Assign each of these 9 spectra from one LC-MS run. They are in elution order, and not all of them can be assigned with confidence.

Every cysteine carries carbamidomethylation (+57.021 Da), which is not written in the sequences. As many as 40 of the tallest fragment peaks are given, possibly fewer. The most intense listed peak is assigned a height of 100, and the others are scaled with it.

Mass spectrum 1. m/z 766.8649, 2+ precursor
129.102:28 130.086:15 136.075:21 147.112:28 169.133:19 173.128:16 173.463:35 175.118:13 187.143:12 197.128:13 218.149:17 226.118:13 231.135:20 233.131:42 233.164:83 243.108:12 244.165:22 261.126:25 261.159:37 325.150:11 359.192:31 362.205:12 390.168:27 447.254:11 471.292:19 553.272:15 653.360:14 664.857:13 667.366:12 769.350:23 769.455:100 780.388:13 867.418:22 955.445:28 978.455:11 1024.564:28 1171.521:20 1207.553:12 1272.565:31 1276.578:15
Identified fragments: 147.112 y_1; 359.192 y_3; 553.272 y_5; 769.350 y_7; 955.445 y_9; 1171.521 y_11; 1272.565 y_12; 261.159 b_2; 362.205 b_3; 129.102 y_1-18; 130.086 y_1-17; 233.164 a_2
Proposed peptide: LFTSESVSEGHPDK [98%]
Backbone bonds with an ion: 7 of 13 | Order not fixed by the main ion series: L1-F2, S4-E5, S6-V7, S8-E9, G10-H11, P12-D13

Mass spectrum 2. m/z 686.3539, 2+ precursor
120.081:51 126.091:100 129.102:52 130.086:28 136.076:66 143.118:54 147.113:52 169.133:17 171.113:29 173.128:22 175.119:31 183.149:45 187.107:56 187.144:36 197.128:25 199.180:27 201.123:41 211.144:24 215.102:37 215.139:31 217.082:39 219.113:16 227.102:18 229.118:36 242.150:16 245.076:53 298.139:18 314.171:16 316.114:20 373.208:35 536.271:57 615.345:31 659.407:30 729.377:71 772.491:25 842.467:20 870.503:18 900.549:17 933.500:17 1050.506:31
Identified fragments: 147.113 y_1; 729.377 y_6; 842.467 y_7; 215.102 b_2; 314.171 b_3; 129.102 y_1-18; 130.086 y_1-17; 187.107 a_2
Proposed peptide: DVVESIPELNEK [90%]
Backbone bonds with an ion: 5 of 11 | Order not fixed by the main ion series: D1-V2, E4-S5, P7-E11

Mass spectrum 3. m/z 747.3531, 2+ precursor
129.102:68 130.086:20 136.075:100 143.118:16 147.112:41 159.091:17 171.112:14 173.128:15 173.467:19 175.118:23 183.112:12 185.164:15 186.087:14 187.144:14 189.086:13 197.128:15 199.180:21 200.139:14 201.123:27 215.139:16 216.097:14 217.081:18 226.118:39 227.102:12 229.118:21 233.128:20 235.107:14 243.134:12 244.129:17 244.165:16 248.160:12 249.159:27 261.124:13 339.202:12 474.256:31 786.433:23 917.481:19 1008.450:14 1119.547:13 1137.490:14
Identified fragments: 147.112 y_1; 1008.450 y_8; 1137.490 y_9; 244.129 b_2; 129.102 y_1-18; 130.086 y_1-17; 226.118 b_2-18; 227.102 b_2-17; 339.202 b_3-18; 136.075 Imm-Y
Proposed peptide: DKLEAMYADYFK [90%]
Backbone bonds with an ion: 4 of 11 | Order not fixed by the main ion series: D1-K2, A5-F11

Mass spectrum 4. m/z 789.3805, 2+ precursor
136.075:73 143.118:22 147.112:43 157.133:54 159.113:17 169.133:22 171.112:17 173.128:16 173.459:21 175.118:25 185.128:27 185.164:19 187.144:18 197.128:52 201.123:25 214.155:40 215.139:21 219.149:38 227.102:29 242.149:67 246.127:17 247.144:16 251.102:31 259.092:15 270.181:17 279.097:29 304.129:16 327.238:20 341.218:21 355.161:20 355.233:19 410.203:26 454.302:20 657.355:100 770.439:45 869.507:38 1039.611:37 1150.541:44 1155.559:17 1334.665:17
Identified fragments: 147.112 y_1; 1150.541 y_9; 242.149 b_2; 410.203 b_4-18; 214.155 a_2
Proposed peptide: QLADPEQMLEFEK [90%]
Backbone bonds with an ion: 3 of 12 | Order not fixed by the main ion series: Q1-L2, A3-D4, P5-E12

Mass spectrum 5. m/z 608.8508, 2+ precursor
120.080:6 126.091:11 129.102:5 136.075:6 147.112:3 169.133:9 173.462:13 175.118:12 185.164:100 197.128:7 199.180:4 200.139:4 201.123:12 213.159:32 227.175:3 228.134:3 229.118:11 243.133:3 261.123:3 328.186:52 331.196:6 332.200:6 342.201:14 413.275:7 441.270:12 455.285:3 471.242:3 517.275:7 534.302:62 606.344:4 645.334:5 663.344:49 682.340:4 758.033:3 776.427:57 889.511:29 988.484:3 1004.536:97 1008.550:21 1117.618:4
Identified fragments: 175.118 y_1; 534.302 y_4; 663.344 y_5; 776.427 y_6; 889.511 y_7; 1004.536 y_8; 1117.618 y_9; 213.159 b_2; 328.186 b_3; 441.270 b_4; 517.275 y_4-17; 645.334 y_5-18; 185.164 a_2; 413.275 a_4; 199.180 int LL-28; 201.123 int ID-28; 227.175 int LL; 229.118 int ID; 243.133 int LE; 261.123 int PY; 342.201 int IDL; 455.285 int IDLL; 471.242 int DLLE; 136.075 Imm-Y
Proposed peptide: VIDLLEPYVR [99%]
Backbone bonds with an ion: 7 of 9 | Order not fixed by the main ion series: P7-V9

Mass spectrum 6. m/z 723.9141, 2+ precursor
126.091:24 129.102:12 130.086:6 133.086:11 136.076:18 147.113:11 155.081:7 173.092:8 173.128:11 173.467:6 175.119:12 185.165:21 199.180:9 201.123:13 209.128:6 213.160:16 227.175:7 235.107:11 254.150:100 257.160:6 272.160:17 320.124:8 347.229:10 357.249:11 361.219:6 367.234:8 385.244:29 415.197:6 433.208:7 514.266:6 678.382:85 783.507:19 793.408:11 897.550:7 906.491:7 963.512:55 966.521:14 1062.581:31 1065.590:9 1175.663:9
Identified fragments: 147.113 y_1; 347.229 y_3; 678.382 y_6; 793.408 y_7; 906.491 y_8; 963.512 y_9; 1062.581 y_10; 1175.663 y_11; 173.092 b_2; 272.160 b_3; 385.244 b_4; 129.102 y_1-18; 130.086 y_1-17; 155.081 b_2-18; 254.150 b_3-18; 367.234 b_4-18; 357.249 a_4; 173.128 int TV-28; 185.165 int VL-28; 201.123 int TV; 213.160 int VL; 235.107 int SF; 433.208 int PSFT
Proposed peptide: ATVLVGLDPSFTVK [99%]
Backbone bonds with an ion: 9 of 13 | Order not fixed by the main ion series: A1-T2, P9-F11, T12-V13

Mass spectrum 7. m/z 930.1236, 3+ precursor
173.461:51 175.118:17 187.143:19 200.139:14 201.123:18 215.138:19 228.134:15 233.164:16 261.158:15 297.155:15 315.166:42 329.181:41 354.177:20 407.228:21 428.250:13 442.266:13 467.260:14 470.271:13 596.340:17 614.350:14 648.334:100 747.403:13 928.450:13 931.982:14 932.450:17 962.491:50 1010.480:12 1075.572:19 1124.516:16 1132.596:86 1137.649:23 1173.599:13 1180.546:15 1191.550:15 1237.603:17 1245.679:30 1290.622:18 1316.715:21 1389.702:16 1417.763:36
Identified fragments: 175.118 y_1; 1124.516 y_19^2; 1237.603 y_21^2; 315.166 b_3; 428.250 b_4; 297.155 b_3-18
Proposed peptide: NSIILNDVYLGDNTHIENCIVESR [30%]; alternatively NSIILNDVYIGDNTHIENCIVESR [30%]

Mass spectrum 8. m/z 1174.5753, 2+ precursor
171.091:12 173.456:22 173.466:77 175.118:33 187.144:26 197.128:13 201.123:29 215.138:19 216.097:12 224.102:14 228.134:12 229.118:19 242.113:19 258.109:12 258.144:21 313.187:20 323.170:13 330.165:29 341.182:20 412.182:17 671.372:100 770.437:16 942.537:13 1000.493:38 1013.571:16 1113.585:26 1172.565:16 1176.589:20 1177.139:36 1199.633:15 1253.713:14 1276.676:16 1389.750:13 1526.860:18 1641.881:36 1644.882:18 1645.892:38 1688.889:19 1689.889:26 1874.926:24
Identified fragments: 671.372 y_6; 770.437 y_7; 1276.676 y_11; 1389.750 y_12; 1688.889 y_15; 1689.889 y_15 13C
Proposed peptide: GNTGDNTPAMIYTEIVPGEQIK [60%]

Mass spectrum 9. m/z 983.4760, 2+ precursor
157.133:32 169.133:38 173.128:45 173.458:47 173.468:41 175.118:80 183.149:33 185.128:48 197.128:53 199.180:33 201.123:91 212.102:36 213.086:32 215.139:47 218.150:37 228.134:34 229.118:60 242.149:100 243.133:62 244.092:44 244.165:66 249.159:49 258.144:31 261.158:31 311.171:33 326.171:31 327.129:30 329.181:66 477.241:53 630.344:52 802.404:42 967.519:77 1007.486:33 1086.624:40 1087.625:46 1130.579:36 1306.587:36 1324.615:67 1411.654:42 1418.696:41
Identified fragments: 175.118 y_1; 967.519 y_9; 1130.579 y_10; 229.118 b_2; 201.123 a_2
Proposed peptide: DLLSEYDYPGDDVPVIR [90%]
Backbone bonds with an ion: 4 of 16 | Order not fixed by the main ion series: D1-L2, L3-D7, P9-I16

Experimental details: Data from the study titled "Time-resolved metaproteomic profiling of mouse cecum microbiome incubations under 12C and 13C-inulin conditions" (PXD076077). Mouse cecal microbial communities were incubated anaerobically in diluted medium with inulin, either unlabeled or uniformly 13C-labeled, to trace substrate assimilation into proteins by proteomic stable isotope probing. Samples were taken over a 24-hour time course (0–24 h) with biological replicates and analysed by label-free metaproteomics. Proteins were cut into peptides with trypsin. Instrument: Orbitrap Fusion, HCD.